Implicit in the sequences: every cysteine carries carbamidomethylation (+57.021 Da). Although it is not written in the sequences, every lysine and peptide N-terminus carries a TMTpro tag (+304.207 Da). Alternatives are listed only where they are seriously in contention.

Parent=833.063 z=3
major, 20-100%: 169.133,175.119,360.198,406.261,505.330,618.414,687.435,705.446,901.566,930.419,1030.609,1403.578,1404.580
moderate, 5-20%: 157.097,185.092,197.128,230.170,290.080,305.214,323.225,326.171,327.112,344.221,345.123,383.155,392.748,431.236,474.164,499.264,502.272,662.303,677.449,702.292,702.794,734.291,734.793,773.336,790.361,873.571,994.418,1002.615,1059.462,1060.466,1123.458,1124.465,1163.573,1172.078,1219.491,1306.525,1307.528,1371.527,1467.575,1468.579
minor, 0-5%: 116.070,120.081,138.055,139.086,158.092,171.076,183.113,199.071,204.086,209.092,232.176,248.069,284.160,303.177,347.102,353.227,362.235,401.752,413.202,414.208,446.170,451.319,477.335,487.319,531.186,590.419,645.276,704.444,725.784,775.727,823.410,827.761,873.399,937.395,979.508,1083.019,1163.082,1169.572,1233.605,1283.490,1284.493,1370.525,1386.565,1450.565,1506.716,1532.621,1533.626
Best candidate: TVLSPVEPSCEGM(ox)QCAAGQR
Assignment confidence: confident
Also possible: none found
PTMs: oxidation on M13
Calculated monoisotopic mass: 2496.1732 Da
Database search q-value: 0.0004
Protein: IgGFc-binding protein (FCGBP, Q9Y6R7)
Position in protein: 435-454
Taxon: Homo sapiens
Observed mass: 2496.167 Da
Order taken from the database: P5-V6
Peak identities:
ion	m/z
int. SP-CO	157.10
y1-NH3	158.09
int. PV-CO	169.13
y1	175.12
int. SP	185.09
int. PV	197.13
int. SC	248.07
int. SPV	284.16
int. CE	290.08
y2	303.18
tag ion	305.21
int. PVE	326.17
int. PSC-H2O	327.11
int. PSC	345.12
int. CEG	347.10
y3	360.20
b1	406.26
int. SPVE	413.20
y4-NH3	414.21
y4	431.24
int. EPSC	474.16
a2	477.34
b2-H2O	487.32
y5	502.27
b2	505.33
int. PSCEG	531.19
a3	590.42
b3	618.41
y6-NH3	645.28
y6	662.30
a4	677.45
b4-H2O	687.44
y13-CH4SO++	702.29
y13-CH4SO++ iso1	702.79
b4	705.45
y13-NH3++	725.78
y13++	734.29
y13++ iso1	734.79
y7-NH3	773.34
y7	790.36
y8-CH4SO	873.40
a6	873.57
b6	901.57
y9-CH4SO	930.42
y8	937.40
y9	994.42
a7	1002.62
b7	1030.61
y10-CH4SO	1059.46
y10-CH4SO iso1	1060.47
y10	1123.46
y10 iso1	1124.47
y11-CH4SO	1219.49
y11	1283.49
y11 iso1	1284.49
y12-CH4SO	1306.53
y12-CH4SO iso1	1307.53
y12	1370.53
y12 iso1	1371.53
y13-CH4SO	1403.58
y13	1467.58
y14-CH4SO	1532.62
y14-CH4SO iso1	1533.63

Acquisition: The analysed material came from Homo sapiens. The protease here was trypsin. Instrument and fragmentation method: Orbitrap Exploris 480, HCD.